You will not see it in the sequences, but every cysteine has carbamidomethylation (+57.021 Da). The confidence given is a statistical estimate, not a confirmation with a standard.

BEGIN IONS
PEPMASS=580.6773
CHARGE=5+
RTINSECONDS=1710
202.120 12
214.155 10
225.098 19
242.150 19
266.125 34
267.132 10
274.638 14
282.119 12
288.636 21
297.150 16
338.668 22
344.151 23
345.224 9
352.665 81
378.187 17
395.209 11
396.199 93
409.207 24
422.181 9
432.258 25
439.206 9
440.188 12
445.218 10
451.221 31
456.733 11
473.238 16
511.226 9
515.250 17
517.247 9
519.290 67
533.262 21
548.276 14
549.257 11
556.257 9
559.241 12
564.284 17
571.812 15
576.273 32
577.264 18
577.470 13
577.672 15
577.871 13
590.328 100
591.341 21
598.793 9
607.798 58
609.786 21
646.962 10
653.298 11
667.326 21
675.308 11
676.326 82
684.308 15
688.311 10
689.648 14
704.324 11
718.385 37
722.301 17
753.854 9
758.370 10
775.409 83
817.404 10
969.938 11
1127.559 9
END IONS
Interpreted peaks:
214.155	QL-CO internal
225.098	HS internal
242.150	QL internal
266.125	HQ internal
282.119	b3
288.636	b5++
344.151	b6-NH3++
345.224	y3
352.665	b6++
409.207	b7++
422.181	b4-NH3
432.258	y4
439.206	b4
451.221	y14+++
456.733	y9++
473.238	b8++
519.290	y5
559.241	b5-NH3
564.284	y12++
590.328	y6
598.793	y13-H2O++
607.798	y13++
609.786	b11++
653.298	b12++
667.326	y14-H2O++
676.326	y14++
688.311	b13-NH3++
704.324	b6
718.385	y7
775.409	y8
817.404	b7
1127.559	y12
First choice: HGSR[+0.9840]HQLQSADSSRHSGTGHGQASSAVR
Match probability: 0.85
Runners-up: something unlisted (prob. 0.15)
Modified residues: citrullination on R4
Precursor mass error: -2.6 ppm
Share of listed intensity explained: 63%
Bonds covered: 18 of 27
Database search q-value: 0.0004
Protein match: Filaggrin (FLG, P20930)
Species: Homo sapiens

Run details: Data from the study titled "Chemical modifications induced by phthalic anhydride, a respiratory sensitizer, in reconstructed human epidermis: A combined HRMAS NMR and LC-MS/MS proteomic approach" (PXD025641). Sampled organism(s): Homo sapiens. Recorded for this sample: material: reconstructed human epidermis; treatment: phthalic anhydride (13C). The digesting enzyme was trypsin. For these measurements the instrument was Q Exactive HF.